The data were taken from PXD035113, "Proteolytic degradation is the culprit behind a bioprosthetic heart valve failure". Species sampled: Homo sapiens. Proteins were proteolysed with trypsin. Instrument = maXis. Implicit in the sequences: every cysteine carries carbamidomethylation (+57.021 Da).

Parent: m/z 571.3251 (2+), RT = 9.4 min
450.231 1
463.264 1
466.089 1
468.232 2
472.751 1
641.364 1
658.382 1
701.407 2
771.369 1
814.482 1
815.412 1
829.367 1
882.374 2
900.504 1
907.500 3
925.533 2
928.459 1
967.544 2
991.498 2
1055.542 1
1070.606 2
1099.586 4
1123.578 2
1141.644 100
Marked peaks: 701.41 is y5 | 814.48 is y6 +L | 1070.61 is y8 +QQ | 967.54 is b8 | 925.53 is y7-NH3 | 463.26 is y7-NH3 2+ | 1141.64 is p
Leading candidate: AQQLEQIRR
Conf.: 0.90
Calculated mass: 1140.6364 Da | Error: -0.6 ppm | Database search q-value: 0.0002 | Source protein: Inositol-3-phosphate synthase 1 (ISYNA1, Q9NPH2) | Neutral mass: 1140.636 Da